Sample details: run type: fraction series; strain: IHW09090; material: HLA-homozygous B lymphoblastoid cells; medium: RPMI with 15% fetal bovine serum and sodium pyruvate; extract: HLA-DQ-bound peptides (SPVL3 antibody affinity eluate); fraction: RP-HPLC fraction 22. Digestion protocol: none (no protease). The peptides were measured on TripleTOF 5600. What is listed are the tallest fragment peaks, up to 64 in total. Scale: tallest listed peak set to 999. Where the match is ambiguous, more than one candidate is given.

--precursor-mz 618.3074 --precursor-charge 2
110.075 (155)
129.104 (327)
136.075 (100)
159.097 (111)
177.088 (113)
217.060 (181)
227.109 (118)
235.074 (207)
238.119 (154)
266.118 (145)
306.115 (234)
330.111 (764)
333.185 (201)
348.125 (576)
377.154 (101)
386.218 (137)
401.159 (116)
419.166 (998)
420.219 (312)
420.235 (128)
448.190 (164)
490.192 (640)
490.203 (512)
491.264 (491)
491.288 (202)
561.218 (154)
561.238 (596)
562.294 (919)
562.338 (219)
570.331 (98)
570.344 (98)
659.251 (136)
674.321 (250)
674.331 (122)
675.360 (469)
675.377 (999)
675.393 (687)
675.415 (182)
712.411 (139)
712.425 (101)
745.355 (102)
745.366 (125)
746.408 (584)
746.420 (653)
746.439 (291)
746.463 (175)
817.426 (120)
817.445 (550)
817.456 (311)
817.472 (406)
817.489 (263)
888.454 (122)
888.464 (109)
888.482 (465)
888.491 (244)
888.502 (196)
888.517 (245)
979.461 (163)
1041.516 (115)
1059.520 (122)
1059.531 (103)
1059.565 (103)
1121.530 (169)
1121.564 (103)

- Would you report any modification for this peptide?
  Yes; acetylation on the N-terminus and oxidation on M3.

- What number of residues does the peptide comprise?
  Residue count: 13.

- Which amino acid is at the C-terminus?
  Alanine, symbol A.

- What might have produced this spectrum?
  (+42.01)-ASM(+15.99)AAAIAASRSA (almost certain)

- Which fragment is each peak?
  177.09 (y2) | 235.07 (internal-SM(+15.99)) | 306.12 (internal-SM(+15.99)A) | 330.11 (b3-H2O) | 333.19 (y3) | 348.13 (b3) | 386.22 (internal-AASR) | 419.17 (b4) | 420.22 (y4) | 490.19 (b5) | 491.26 (y5) | 561.24 (b6) | 562.29 (y6) | 674.32 (b7) | 675.38 (y7) | 745.36 (b8) | 746.42 (y8) | 817.46 (y9) | 888.49 (y10) | 1041.52 (b11-H2O) | 1059.52 (b11)

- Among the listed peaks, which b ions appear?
  b3, b4, b5, b6, b7, b8 and b11.

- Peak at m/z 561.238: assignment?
  At m/z 561.238 the ion is b6, which denotes the first 6 residues (ASMAAA), charge 1+.

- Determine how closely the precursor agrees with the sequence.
  +2.2 ppm, based on a calculated m/z of 618.3061.

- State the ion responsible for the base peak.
  Ion: y7. m/z: 675.377. Corresponds to the last 7 residues (IAASRSA), charge 1+.